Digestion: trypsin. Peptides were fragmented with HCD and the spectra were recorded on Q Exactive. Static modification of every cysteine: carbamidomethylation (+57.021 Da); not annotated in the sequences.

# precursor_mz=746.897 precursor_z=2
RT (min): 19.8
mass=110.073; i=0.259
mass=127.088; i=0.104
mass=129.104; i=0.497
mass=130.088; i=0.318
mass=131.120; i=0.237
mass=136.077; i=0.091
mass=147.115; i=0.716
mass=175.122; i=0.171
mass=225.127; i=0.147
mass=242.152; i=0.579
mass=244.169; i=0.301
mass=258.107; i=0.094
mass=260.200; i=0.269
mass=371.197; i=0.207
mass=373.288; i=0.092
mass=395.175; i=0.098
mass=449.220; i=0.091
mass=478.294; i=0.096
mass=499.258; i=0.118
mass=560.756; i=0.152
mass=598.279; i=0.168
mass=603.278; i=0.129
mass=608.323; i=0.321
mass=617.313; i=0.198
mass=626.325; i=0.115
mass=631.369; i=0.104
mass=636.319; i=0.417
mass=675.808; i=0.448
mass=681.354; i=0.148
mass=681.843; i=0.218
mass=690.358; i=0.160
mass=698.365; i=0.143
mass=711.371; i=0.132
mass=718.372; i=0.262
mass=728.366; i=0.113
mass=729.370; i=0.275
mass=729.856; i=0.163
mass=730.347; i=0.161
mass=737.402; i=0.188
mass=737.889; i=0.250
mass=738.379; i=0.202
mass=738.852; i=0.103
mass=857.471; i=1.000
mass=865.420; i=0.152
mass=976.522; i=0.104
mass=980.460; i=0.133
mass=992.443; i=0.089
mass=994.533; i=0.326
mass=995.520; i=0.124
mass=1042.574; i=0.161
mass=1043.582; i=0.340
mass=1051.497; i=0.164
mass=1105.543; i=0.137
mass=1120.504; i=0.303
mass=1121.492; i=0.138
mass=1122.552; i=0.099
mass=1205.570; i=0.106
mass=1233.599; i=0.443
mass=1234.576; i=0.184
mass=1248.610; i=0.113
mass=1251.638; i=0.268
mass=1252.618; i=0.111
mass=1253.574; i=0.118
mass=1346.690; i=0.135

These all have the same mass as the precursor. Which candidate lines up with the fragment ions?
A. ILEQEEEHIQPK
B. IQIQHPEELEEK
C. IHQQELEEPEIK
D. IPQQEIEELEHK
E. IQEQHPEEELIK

IQEQHPEEELIK, listed as E. Number of matched b and y ions: 2 for A, 4 for B, 5 for C, 1 for D and 14 for E.

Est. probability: 99%
Annotated peaks:
ion	m/z
immonium H	110.07
y1-H2O	129.10
y1-NH3	130.09
y1	147.12
b2-NH3	225.13
b2	242.15
y2	260.20
b3	371.20
y3	373.29
internal EQH	395.18
b4	499.26
b9^2+	560.76
internal PEEEL	598.28
a5	608.32
y10-H2O^2+	617.31
y10^2+	626.33
y5	631.37
b5	636.32
y11-H2O^2+	681.35
y11-NH3^2+	681.84
y11^2+	690.36
prec-H2O^2+	737.89
prec-NH3^2+	738.38
y7	857.47
y8-H2O	976.52
y8	994.53
b9	1120.50
b10	1233.60
y10	1251.64